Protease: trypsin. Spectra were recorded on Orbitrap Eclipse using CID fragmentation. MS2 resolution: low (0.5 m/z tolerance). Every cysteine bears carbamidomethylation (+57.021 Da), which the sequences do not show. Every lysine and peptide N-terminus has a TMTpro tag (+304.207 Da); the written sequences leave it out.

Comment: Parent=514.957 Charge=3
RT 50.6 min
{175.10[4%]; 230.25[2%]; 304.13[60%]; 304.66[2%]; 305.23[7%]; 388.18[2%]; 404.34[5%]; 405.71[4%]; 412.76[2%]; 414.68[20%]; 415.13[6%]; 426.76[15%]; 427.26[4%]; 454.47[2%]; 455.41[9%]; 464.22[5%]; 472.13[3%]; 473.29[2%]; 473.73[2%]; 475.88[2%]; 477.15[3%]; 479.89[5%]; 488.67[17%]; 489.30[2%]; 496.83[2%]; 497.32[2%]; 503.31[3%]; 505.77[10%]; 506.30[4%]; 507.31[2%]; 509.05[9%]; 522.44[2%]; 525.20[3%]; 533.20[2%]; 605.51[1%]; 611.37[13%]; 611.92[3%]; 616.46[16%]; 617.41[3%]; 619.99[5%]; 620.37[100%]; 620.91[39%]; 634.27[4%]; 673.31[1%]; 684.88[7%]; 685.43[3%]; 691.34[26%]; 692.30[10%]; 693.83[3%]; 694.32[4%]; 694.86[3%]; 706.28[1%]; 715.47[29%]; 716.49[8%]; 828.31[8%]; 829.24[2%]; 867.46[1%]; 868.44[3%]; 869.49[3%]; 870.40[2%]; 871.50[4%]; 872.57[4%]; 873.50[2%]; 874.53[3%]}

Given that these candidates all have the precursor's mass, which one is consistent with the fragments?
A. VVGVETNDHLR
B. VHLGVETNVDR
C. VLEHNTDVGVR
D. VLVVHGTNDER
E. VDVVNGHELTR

The answer is D, VLVVHGTNDER.

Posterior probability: 99%
Peaks accounted for: 175.10: y1, 304.13: y2, 634.27: y5, 691.34: y6, 828.31: y7, 414.68: y7^2, 464.22: y8^2, 404.34: b1, 616.46: b3, 715.47: b4, 426.76: b5^2, 505.77: b7^2, 620.37: b9^2, 684.88: b10^2, 611.37: b9-H2O^2, 455.41: b6^2 or y8-H2O^2, 509.05: p-H2O^3, 617.41: b3 isotope, 692.30: y6 isotope, 716.49: b4 isotope, 829.24: y7 isotope